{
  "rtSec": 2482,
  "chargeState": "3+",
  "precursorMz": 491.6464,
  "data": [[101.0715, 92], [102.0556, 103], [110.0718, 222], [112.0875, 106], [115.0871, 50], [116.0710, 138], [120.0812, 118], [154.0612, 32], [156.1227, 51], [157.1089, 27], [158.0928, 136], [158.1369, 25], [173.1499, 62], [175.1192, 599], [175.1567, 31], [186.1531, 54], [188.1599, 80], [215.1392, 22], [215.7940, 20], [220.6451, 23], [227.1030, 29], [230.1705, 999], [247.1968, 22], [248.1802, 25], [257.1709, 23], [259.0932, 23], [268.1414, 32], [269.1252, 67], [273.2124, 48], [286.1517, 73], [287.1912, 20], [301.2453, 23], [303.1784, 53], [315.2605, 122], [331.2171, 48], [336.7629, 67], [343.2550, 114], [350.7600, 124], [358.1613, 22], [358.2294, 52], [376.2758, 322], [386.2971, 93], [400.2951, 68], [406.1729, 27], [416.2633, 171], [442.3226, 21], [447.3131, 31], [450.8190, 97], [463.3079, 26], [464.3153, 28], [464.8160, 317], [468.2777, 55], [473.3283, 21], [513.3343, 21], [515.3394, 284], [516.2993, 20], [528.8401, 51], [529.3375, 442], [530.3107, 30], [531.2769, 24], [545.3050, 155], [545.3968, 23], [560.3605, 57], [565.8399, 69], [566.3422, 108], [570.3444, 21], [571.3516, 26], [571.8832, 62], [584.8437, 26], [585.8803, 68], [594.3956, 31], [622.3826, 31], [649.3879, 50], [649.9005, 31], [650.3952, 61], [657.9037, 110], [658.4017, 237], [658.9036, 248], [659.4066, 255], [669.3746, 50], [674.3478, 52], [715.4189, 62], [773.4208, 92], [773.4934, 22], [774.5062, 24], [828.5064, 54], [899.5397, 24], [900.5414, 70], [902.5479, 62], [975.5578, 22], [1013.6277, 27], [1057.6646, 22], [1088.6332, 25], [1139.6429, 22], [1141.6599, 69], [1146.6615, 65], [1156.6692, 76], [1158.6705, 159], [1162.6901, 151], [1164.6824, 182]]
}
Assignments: 101.0715 = Q immonium; 102.0556 = E immonium; 112.0875 = R-NH3 immonium; 157.1089 = y1-H2O; 158.0928 = y1-NH3; 175.1192 = y1; 230.1705 = intact tag; 286.1517 = y2-NH3; 303.1784 = y2; 315.2605 = a1; 343.2550 = b1; 350.7600 = b2++; 358.1613 = internal VEE; 400.2951 = b3++; 416.2633 = y3; 464.8160 = b4++; 529.3375 = b5++; 545.3050 = y4; 565.8399 = y7++; 585.8803 = b6++; 674.3478 = y5; 715.4189 = internal K[TMT6plex]VEE; 773.4208 = y6; 1057.6646 = b5
Plausible peptides:
* [TMT6plex]-IK[TMT6plex]VEELQR: almost certain
Formula: C60[13C]8H119N15[15N]2O18
Bond coverage: 7 of 7
Protein match: Myosin-7B (Myh7b, A2AQP0)
Protein positions: 1268-1275
Measured neutral mass: 1471.917 Da
Stretches of unproven order: none

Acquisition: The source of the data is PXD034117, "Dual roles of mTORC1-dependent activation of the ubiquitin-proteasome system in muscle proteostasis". The sample material stems from Mus musculus. Experimental condition: material: skeletal muscle. The enzyme used for digestion was trypsin. Instrument = Q Exactive HF.